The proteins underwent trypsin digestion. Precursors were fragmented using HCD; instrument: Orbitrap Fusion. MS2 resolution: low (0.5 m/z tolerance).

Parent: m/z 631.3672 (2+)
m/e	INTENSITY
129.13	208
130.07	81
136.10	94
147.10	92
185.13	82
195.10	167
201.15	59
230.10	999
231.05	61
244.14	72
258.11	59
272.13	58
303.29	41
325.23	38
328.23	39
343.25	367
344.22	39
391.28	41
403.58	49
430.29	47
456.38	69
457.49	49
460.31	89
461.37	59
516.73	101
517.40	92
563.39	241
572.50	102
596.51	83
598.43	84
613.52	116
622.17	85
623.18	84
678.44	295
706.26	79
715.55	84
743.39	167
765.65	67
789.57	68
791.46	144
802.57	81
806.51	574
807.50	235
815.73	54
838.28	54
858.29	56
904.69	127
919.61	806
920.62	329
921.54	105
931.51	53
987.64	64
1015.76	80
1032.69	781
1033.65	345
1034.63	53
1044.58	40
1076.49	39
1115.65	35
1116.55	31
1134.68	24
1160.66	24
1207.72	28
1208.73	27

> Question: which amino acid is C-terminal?
Lysine (K)

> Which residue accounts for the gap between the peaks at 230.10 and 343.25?
A gap of 113.15 fits leucine or isoleucine (L/I), residue mass 113.08.

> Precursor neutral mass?
Subtract 1.00728 from the m/z and multiply the result by 2: 1260.720 Da.

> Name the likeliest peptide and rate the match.
TQIIQDFLRK (very strong, 99%)

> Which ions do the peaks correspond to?
129.13 y1-H2O, 147.10 y1, 230.10 b2, 303.29 y2, 325.23 b3-H2O, 343.25 b3, 456.38 b4, 460.31 y7(2+), 516.73 y8(2+), 563.39 y4, 622.17 precursor-H2O(2+), 678.44 y5, 789.57 y6-NH3, 806.51 y6, 807.50 y6 M+1, 919.61 y7, 920.62 y7 M+1, 931.51 a8, 1032.69 y8, 1033.65 y8 M+1, 1115.65 b9, 1116.55 b9 M+1, 1160.66 y9

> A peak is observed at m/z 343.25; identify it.
What appears at m/z 343.25 is b3, namely the first 3 residues (TQI), charge 1+.